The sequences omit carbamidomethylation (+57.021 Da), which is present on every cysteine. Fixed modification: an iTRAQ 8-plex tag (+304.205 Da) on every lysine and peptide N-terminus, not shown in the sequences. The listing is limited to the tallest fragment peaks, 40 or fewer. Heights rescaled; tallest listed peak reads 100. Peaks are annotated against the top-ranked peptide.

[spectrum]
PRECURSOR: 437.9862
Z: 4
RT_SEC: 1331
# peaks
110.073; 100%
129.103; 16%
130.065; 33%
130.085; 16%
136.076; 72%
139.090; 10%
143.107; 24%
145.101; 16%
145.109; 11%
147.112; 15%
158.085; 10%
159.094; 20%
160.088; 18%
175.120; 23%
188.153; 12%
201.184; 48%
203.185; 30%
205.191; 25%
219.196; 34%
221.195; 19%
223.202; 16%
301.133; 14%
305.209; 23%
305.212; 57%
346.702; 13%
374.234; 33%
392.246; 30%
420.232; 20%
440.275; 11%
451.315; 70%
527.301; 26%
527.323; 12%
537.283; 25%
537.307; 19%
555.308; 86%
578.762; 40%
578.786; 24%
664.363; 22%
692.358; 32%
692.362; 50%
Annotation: y1 +K (451.315) | b1 +S (392.246) | b2 +Y (555.308) | b3 +H (692.362) | b6^2 +YWD (578.762) | b2-H2O (537.307) | a2 (527.323) | a3 (664.363) | Imm-H (110.073) | Imm-Y (136.076) | Imm-W (159.094) | whole tag (305.212)
Possible sequences:
1. SYHYWDAAK, 0.98
PTMs: only the fixed ones
Molecular formula: C68[13C]14H117N19[15N]2O21
Theoretical neutral mass: 1747.9143 Da
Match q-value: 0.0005
Neutral mass: 1747.916 Da
Order taken from the database: Y4-D6

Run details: Organism: Felis catus. Protease used: trypsin. Note that the instrument was TripleTOF 5600.